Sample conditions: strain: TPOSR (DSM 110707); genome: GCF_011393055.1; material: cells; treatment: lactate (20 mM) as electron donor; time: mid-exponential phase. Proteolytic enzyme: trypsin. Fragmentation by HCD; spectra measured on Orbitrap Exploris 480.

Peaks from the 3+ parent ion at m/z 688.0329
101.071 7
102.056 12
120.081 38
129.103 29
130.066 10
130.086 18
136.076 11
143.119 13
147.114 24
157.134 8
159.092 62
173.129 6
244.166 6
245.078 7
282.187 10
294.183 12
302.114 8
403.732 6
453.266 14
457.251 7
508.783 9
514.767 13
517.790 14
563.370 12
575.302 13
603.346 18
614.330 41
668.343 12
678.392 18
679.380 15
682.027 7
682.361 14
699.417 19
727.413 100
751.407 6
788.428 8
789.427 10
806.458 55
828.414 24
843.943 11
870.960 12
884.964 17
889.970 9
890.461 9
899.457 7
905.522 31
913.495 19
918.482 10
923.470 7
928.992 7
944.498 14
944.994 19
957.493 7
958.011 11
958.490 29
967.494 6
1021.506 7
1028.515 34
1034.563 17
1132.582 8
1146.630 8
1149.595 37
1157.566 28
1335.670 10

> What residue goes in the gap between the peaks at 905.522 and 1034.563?
They sit 129.041 apart, and that matches glutamate (E) (residue mass 129.043).

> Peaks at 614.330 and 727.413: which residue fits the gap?
Here the gap is 113.083, a match for leucine or isoleucine (L/I) with its residue mass of 113.084.

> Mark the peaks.
727.413,b7
159.092,imm(W)
806.458,y6
614.330,b6
120.081,imm(F)
1149.595,y9
1028.515,b9
905.522,y7
958.490,b16++
129.103,y1-H2O
1157.566,b10
147.114,y1
828.414,b14++
699.417,a7
913.495,b8
130.086,y1-NH3
678.392,y5
884.964,b15++
1034.563,y8
453.266,y7++
517.790,y8++
682.361,parent-NH3+++
575.302,y9++
514.767,b9++
668.343,y10++
294.183,y2
102.056,imm(E)
563.370,y4
282.187,y4++
789.427,y6-NH3
1335.670,y10
508.783,y8-H2O++
302.114,int. WD
457.251,b8++
682.027,parent-H2O+++
245.078,int. DE
101.071,imm(Q)
403.732,y6++
173.129,a2

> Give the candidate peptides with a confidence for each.
1) SLRDAALWDEVQDRLFK	secure, 99%

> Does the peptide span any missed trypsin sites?
2; cleavage was missed after R3 and R14.

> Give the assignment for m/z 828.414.
That peak, m/z 828.414, is b14++: the first 14 residues (SLRDAALWDEVQDR), charge 2+.

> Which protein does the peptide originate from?
Phosphate ABC transporter ATP-binding protein, PhoT family (SAMN02745219_00662, A0A1M6CFW5, Desulfofundulus thermosubterraneus), residues 129 to 145.